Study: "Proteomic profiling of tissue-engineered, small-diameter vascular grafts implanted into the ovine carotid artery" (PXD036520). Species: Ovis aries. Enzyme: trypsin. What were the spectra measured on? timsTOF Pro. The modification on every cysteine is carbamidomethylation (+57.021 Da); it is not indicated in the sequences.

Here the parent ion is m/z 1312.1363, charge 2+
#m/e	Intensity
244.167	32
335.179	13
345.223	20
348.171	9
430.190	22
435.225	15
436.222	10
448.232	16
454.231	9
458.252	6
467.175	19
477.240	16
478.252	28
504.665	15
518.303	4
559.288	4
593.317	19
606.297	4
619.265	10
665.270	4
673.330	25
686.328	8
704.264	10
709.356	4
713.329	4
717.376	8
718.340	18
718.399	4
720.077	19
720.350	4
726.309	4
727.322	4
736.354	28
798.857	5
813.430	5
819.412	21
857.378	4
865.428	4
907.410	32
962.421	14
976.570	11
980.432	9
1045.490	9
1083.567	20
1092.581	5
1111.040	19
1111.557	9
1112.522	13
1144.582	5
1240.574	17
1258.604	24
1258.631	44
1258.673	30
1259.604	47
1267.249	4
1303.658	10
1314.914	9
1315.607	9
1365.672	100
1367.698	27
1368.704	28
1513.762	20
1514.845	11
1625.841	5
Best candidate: GIYTSDVFDLFPGTYQTLEMTPK (prob. 90%)
Modified residues: none | Calculated mass: 2622.2564 Da | Error: +0.6 ppm | Explained intensity: 27% | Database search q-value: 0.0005 | Order not shown by the fragments: G1-T4, S5-V7, F8-D9, L10-F11, P12-T21, P22-K23
What each peak is: 244.167 y2; 435.225 b4; 458.252 y4-H2O; 619.265 b6-H2O; 718.340 b7-H2O; 736.354 b7; 813.430 y14^2; 980.432 b9-H2O; 1240.574 b11-H2O; 1258.604 b11; 1365.672 y12; 1625.841 y14